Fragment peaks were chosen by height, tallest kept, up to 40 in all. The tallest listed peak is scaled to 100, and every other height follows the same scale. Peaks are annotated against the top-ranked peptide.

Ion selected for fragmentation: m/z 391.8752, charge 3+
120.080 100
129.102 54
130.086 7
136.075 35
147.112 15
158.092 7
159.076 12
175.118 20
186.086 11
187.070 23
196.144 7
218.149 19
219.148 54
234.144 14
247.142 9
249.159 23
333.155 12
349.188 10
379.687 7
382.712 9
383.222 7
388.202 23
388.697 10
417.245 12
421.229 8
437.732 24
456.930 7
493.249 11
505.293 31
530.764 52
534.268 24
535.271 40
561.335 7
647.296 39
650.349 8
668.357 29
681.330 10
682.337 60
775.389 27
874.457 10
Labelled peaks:
175.118 y1
417.245 y3
647.296 y5
775.389 y6
388.202 y6++
874.457 y7
437.732 y7++
530.764 y9++
158.092 y1-NH3
379.687 y6-NH3++
493.249 y8-H2O++
Interpretation: LGEVKDDLER
Match confidence: 0.99
Mods: none | Calculated monoisotopic mass: 1172.6037 Da | Intensity explained: 26% | Backbone bonds with an ion: 6 of 9 | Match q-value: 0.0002 | Precursor neutral mass: 1172.604 Da | Order taken from the database: G2-E3, L8-E9

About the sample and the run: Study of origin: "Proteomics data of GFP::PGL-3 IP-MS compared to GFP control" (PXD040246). Sampled organism(s): Caenorhabditis elegans. The proteins had been digested by trypsin. Fragmentation was carried out by HCD, with Orbitrap Exploris 480 as the instrument.